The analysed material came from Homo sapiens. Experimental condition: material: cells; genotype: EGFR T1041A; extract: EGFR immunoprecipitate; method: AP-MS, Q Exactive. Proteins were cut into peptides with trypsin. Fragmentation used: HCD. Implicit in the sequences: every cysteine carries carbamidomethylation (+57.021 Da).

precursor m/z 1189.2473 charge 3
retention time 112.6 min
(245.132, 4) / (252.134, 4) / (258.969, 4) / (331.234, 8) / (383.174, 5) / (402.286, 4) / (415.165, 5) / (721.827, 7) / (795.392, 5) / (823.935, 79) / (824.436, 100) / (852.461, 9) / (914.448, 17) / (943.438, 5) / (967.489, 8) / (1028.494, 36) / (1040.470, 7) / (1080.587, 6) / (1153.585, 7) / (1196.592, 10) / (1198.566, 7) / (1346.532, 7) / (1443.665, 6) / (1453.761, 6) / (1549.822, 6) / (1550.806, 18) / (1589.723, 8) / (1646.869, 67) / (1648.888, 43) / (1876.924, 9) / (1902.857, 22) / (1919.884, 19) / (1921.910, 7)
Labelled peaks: 245.132 (b_2) | 252.134 (int PPG) | 331.234 (y_3) | 383.174 (int PPGM) | 415.165 (int PAMD) | 721.827 (b_13²⁺) | 823.935 (y_15²⁺) | 824.436 (y_15²⁺ iso1) | 852.461 (y_7) | 914.448 (b_8) | 967.489 (y_8) | 1028.494 (b_9) | 1080.587 (y_9) | 1196.592 (b_11) | 1549.822 (y_14) | 1589.723 (b_14) | 1646.869 (y_15) | 1902.857 (b_17-NH3) | 1919.884 (b_17)
Matches:
* MLGFTNHINPAMDFTQTPPGMLALDNMLYLAK (prob. 90%)
PTMs: none
Formula: C160H249N39O45S4
Theoretical neutral mass: 3564.7278 Da
Mass error: -2.2 ppm
Share of listed intensity explained: 76%
From protein: Engulfment and cell motility protein 2 (ELMO2, Q96JJ3)
Observed mass: 3564.720 Da